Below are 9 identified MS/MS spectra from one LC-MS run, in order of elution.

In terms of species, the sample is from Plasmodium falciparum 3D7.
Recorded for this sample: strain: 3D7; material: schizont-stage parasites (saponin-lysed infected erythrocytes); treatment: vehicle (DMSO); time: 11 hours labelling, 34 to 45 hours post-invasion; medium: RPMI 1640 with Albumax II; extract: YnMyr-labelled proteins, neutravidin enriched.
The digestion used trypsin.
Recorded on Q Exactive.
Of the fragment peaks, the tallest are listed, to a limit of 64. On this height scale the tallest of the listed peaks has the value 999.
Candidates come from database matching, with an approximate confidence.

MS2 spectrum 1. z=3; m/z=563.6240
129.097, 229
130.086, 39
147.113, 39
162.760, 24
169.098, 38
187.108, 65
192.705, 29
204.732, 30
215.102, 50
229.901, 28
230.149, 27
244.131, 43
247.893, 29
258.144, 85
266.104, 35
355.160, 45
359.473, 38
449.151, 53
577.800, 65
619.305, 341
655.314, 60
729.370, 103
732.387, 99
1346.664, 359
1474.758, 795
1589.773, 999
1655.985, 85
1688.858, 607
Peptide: VDKNRNETLTQNEK, probable, 90%
Chemical formula: C68H117N23O27; Source protein: CLPTM1 domain-containing protein, putative (PF3D7_1137300, Q8IHZ2); Position in protein: 645-658; Measured neutral mass: 1687.850 Da; Stretches of unproven order: N4-T8, T10-E13
Fragment assignments: 130.09 is y(1)-NH3, 147.11 is y(1), 187.11 is a(2), 215.10 is b(2), 244.13 is internal DK, 258.14 is y(2)-H2O, 619.31 is y(5), 729.37 is y(12)-NH3^2, 732.39 is y(6), 1346.66 is y(11), 1474.76 is y(12), 1589.77 is y(13), 1688.86 is p

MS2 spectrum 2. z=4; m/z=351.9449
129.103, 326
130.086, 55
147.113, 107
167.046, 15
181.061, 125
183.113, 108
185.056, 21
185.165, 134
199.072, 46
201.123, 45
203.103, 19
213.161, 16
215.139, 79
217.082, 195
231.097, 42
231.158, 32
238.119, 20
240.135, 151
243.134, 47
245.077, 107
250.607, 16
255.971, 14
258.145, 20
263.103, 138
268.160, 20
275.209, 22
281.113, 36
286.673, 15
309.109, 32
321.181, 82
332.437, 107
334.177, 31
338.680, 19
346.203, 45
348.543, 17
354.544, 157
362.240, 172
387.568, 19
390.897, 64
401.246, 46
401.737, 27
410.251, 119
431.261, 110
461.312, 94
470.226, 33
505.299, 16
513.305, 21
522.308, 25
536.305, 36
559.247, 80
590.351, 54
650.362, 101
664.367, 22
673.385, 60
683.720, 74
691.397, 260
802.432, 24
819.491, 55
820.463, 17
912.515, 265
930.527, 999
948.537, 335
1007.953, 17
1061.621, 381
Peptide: DEVIEKTEVSKK, confident, 99%
Chemical formula: C60H105N15O23; Source protein: Rhoptry-associated protein 1 (PF3D7_1410400, Q8ILZ1); Position in protein: 308-319; Measured neutral mass: 1403.750 Da; Stretches of unproven order: D1-E2
Fragment assignments: 129.10 is y(1)-H2O, 130.09 is y(1)-NH3, 147.11 is y(1), 185.17 is internal VI-CO, 203.10 is internal TE-CO, 213.16 is internal VI, 215.14 is internal IE-CO, 217.08 is a(2), 231.10 is internal TE, 231.16 is y(4)^2, 240.14 is internal EK-H2O, 243.13 is internal IE, 245.08 is b(2), 258.15 is internal EK, 275.21 is y(2), 286.67 is y(5)-H2O^2, 346.20 is y(6)^2, 354.54 is y(9)^3, 362.24 is y(3), 387.57 is y(10)^3, 401.25 is y(7)-H2O^2, 401.74 is y(7)-NH3^2, 410.25 is y(7)^2, 461.31 is y(4), 522.31 is y(9)-H2O^2, 590.35 is y(5), 673.39 is y(6)-H2O, 691.40 is y(6), 819.49 is y(7), 930.53 is y(8)-H2O, 948.54 is y(8), 1061.62 is y(9)

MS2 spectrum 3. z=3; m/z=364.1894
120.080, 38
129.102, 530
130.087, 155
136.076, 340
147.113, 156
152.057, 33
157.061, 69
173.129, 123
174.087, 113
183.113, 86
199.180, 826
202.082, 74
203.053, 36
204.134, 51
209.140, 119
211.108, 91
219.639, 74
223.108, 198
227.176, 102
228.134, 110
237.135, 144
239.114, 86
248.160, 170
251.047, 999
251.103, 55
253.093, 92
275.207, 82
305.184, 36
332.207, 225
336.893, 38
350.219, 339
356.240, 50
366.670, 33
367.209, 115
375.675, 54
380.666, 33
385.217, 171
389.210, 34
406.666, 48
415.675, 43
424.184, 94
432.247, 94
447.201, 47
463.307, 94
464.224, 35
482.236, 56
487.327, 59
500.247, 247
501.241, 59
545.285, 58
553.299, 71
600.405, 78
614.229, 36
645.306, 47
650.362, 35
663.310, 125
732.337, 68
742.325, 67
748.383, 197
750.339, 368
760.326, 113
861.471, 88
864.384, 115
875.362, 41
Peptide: LLNSYDHTK, confident, 99%
Chemical formula: C48H75N13O16; Measured neutral mass: 1089.546 Da; Stretches of unproven order: none
Fragment assignments: 129.10 is y(1)-H2O, 130.09 is y(1)-NH3, 136.08 is imm. Y, 147.11 is y(1), 199.18 is a(2), 227.18 is b(2), 248.16 is y(2), 366.67 is y(6)-H2O^2, 367.21 is y(3)-H2O, 375.68 is y(6)^2, 385.22 is y(3), 424.18 is y(7)-NH3^2, 482.24 is y(4)-H2O, 500.25 is y(4), 645.31 is y(5)-H2O, 663.31 is y(5), 732.34 is y(6)-H2O, 750.34 is y(6), 864.38 is y(7)

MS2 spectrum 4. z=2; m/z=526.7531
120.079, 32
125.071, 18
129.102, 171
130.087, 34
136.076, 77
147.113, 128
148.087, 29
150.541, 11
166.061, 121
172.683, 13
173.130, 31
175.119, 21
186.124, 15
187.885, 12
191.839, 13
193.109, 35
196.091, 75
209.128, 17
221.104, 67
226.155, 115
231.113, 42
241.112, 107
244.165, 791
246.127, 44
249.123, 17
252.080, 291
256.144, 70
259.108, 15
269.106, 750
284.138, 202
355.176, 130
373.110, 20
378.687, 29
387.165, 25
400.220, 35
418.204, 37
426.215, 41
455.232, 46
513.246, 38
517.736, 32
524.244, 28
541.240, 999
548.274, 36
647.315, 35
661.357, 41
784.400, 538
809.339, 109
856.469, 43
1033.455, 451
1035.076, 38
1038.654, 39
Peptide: MHPWAADPK, probable, 90%
Chemical formula: C48H69N13O12S; Source protein: Armadillo-domain containing rhoptry protein (PF3D7_0414900, C0H4A5); Position in protein: 71-79; Measured neutral mass: 1051.492 Da; Stretches of unproven order: M1-H2, P3-D7
Fragment assignments: 129.10 is y(1)-H2O, 130.09 is y(1)-NH3, 147.11 is y(1), 226.16 is y(2)-H2O, 241.11 is a(2), 244.17 is y(2), 269.11 is b(2), 355.18 is internal PWA, 426.22 is internal PWAA, 541.24 is internal PWAAD, 784.40 is y(7), 809.34 is b(7)

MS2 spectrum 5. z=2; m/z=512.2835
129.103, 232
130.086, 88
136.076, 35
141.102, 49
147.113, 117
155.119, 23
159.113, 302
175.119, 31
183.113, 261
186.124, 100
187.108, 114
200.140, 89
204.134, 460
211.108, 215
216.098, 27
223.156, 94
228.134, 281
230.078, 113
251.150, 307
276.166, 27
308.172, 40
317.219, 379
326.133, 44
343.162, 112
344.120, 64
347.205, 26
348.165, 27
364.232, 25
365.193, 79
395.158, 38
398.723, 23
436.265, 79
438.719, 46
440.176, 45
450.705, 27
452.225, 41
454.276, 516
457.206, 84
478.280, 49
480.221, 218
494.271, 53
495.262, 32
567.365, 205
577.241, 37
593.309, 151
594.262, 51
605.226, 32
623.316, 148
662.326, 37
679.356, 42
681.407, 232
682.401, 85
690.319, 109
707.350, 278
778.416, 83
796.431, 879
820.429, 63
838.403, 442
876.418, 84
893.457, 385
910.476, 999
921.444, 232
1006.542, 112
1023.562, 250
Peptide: LNDNLHLGK, confident, 99%
Chemical formula: C44H74N14O14; Source protein: Merozoite surface protein 1 (MSP1, Q8I0U8); Position in protein: 1182-1190; Measured neutral mass: 1022.552 Da; Stretches of unproven order: none
Fragment assignments: 129.10 is y(1)-H2O, 130.09 is y(1)-NH3, 147.11 is y(1), 186.12 is y(2)-H2O, 187.11 is y(2)-NH3, 200.14 is a(2), 204.13 is y(2), 211.11 is b(2)-NH3, 223.16 is internal LH-CO, 228.13 is b(2), 230.08 is internal ND, 251.15 is internal LH, 308.17 is internal HLG, 317.22 is y(3), 326.13 is b(3)-NH3, 343.16 is b(3), 344.12 is internal NDN, 364.23 is internal LHL, 365.19 is internal NLH, 398.72 is y(7)^2, 436.27 is y(4)-H2O, 440.18 is b(4)-NH3, 454.28 is y(4), 457.21 is b(4), 478.28 is internal NLHL, 480.22 is internal DNLH, 567.37 is y(5), 679.36 is a(6), 681.41 is y(6), 690.32 is b(6)-NH3, 707.35 is b(6), 778.42 is y(7)-H2O, 796.43 is y(7), 820.43 is b(7), 893.46 is y(8)-NH3, 910.48 is y(8), 1023.56 is p
Likely co-fragmented peptide: SVSQEFATR (2+), giving 175.12 is y(1), 276.17 is y(2), 347.21 is y(3), 494.27 is y(4), 623.32 is y(5), 838.40 is y(7)

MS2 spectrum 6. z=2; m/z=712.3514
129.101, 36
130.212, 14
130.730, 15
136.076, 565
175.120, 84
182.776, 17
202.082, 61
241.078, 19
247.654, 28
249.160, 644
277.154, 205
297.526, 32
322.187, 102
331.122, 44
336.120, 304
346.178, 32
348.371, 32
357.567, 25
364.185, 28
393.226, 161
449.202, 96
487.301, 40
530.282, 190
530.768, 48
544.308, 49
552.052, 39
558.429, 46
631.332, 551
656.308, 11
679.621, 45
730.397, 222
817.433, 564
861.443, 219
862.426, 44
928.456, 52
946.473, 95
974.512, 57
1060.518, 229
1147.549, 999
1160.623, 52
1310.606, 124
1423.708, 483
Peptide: LYSNESVTHAFR, confident, 99%
Chemical formula: C63H94N18O20; Source protein: Merozoite surface protein P92 (PF92, Q8ID66); Position in protein: 499-510; Measured neutral mass: 1422.688 Da; Stretches of unproven order: none
Fragment assignments: 136.08 is imm. Y, 175.12 is y(1), 202.08 is internal SN, 249.16 is a(2), 277.15 is b(2), 322.19 is y(2), 346.18 is b(3)-H2O, 364.19 is b(3), 393.23 is y(3), 530.28 is y(4), 530.77 is y(9)^2, 631.33 is y(5), 730.40 is y(6), 817.43 is y(7), 928.46 is y(8)-H2O, 946.47 is y(8), 1060.52 is y(9), 1147.55 is y(10), 1310.61 is y(11)

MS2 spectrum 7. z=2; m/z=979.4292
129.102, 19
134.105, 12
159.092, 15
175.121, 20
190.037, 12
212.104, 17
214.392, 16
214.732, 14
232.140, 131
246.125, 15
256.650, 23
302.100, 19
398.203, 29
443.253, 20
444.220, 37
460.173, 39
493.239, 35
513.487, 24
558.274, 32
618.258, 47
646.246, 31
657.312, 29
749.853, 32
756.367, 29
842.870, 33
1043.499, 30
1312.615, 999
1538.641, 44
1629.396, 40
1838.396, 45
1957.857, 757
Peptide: ASDEGWPGDKVEENPDGR, probable, 90%
Chemical formula: C81H120N24O33; Source protein: Rhomboid-like protease (PF3D7_0506900, Q8I433); Position in protein: 412-429; Measured neutral mass: 1956.844 Da; Stretches of unproven order: A1-D3, E4-G5, P7-D9, K10-E13, P15-D16
Fragment assignments: 159.09 is imm. W, 175.12 is y(1), 212.10 is internal NP, 232.14 is y(2), 302.10 is internal DEG, 398.20 is internal PGDK, 444.22 is y(4), 460.17 is b(5), 558.27 is y(5), 646.25 is b(6), 749.85 is y(13)^2, 842.87 is y(15)^2, 1043.50 is y(9), 1312.62 is y(12), 1957.86 is p

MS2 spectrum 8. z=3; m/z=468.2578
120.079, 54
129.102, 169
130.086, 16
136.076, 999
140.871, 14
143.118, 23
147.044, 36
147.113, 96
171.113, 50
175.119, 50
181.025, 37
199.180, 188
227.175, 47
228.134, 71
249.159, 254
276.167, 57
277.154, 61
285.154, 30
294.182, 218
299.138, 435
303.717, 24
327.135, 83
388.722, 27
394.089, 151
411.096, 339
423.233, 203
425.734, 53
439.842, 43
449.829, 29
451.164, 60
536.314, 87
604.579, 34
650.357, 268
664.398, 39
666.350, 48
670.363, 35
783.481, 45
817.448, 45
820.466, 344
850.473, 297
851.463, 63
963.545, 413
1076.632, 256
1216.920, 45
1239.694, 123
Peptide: YYLLGEKIEFK, confident, 99%
Chemical formula: C69H103N13O18; Source protein: Apical sushi protein (PF3D7_0405900, Q8I1W9); Position in protein: 647-657; Measured neutral mass: 1401.752 Da; Stretches of unproven order: G5-E6, I8-E9
Fragment assignments: 120.08 is imm. F, 129.10 is y(1)-H2O, 130.09 is y(1)-NH3, 136.08 is imm. Y, 143.12 is internal LG-CO, 147.11 is y(1), 171.11 is internal LG, 199.18 is internal LL-CO, 227.18 is internal LL, 277.15 is y(2)-NH3, 294.18 is y(2), 299.14 is a(2), 327.14 is b(2), 425.73 is y(7)^2, 536.31 is y(4), 664.40 is y(5), 850.47 is y(7), 963.55 is y(8), 1076.63 is y(9), 1239.69 is y(10)

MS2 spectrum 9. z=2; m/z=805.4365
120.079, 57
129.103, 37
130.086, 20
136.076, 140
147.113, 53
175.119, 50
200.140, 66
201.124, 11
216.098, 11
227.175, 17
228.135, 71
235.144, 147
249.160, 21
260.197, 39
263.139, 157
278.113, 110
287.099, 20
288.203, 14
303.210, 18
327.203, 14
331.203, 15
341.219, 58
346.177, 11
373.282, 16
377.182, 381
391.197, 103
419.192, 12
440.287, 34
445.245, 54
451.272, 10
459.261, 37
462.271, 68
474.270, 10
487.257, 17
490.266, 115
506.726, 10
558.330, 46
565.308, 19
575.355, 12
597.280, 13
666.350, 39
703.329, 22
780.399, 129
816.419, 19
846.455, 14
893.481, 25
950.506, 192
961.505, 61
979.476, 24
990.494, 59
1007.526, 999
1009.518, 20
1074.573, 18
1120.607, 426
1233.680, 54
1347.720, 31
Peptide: VYNLLGGLNTNYIR, confident, 99%
Chemical formula: C73H116N20O21; Source protein: Rhomboid-like protease (PF3D7_0506900, Q8I433); Position in protein: 441-454; Measured neutral mass: 1608.858 Da; Stretches of unproven order: V1-Y2, N11-Y12
Fragment assignments: 136.08 is imm. Y, 175.12 is y(1), 200.14 is internal NL-CO, 216.10 is internal NT, 227.18 is internal LL, 228.14 is internal NL, 235.14 is a(2), 263.14 is b(2), 278.11 is internal YN, 288.20 is y(2), 341.22 is internal NLL, 377.18 is b(3), 391.20 is internal YNL, 462.27 is a(4), 490.27 is b(4), 565.31 is y(4), 666.35 is y(5), 780.40 is y(6), 893.48 is y(7), 950.51 is y(8), 990.49 is y(9)-NH3, 1007.53 is y(9), 1120.61 is y(10)